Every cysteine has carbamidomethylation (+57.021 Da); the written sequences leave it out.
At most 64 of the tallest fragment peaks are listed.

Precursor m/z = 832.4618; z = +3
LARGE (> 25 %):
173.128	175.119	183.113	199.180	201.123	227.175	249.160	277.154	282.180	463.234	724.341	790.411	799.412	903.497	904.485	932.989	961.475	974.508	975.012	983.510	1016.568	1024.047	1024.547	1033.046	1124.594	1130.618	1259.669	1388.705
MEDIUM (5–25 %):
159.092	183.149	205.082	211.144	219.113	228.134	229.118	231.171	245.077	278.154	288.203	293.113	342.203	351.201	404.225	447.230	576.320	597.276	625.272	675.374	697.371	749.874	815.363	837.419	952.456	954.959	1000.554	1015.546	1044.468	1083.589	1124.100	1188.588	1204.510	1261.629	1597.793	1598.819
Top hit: MLNEHVIDLYNRVPLGTVVTVL 0.99
Formula: C113H187N29O32S; Error: +0.7 ppm; Intensity explained: 39%; Species: Ruegeria pomeroyi; Precursor neutral mass: 2494.364 Da
Annotated peaks: 975.012 (b17-NH3^2+), 974.508 (b17-H2O^2+), 983.510 (b17^2+), 790.411 (b13-H2O^2+), 799.412 (b13^2+), 1024.547 (b18-NH3^2+), 1124.594 (b20-NH3^2+), 724.341 (b6), 1033.046 (b18^2+), 904.485 (b15^2+), 932.989 (b16^2+), 1024.047 (b18-H2O^2+), 952.456 (b8), 625.272 (b5), 1597.793 (b13), 837.419 (b7), 749.874 (b12^2+), 231.171 (y2), 597.276 (a5), 1124.100 (b20-H2O^2+), 342.203 (int. IDL)

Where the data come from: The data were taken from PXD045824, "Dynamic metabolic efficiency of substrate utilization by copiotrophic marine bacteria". The study covers Alteromonas macleodii and Ruegeria pomeroyi DSS-3. Recorded for this sample: strain: DSS-3; material: cells; medium: glucose + acetate. Peptides were generated by digestion with trypsin. Spectrometer: Orbitrap Fusion.